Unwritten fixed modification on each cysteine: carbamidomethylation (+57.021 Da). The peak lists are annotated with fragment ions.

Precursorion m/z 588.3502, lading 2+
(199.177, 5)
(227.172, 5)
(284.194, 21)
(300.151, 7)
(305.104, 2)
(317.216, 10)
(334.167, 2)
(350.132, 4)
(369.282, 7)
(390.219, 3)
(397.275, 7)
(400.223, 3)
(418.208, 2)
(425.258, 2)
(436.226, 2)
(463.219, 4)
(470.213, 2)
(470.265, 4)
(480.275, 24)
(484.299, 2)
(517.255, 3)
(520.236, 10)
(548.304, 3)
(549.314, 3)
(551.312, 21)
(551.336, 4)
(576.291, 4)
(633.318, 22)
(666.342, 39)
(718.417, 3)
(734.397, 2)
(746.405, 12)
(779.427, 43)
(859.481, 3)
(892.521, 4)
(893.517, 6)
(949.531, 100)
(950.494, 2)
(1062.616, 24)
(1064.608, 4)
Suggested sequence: unidentified
Neutral mass: 1174.686 Da

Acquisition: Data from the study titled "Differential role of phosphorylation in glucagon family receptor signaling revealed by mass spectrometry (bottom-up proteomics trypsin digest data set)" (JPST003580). The sample was taken from Homo sapiens. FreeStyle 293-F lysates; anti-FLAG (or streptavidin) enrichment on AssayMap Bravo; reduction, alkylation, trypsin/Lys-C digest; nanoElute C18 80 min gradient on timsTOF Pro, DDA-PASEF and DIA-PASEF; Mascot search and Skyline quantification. Sample conditions: strain: FreeStyle 293-F; material: cells; treatment: vehicle (DMSO); time: 10 min. The proteins had been digested by trypsin.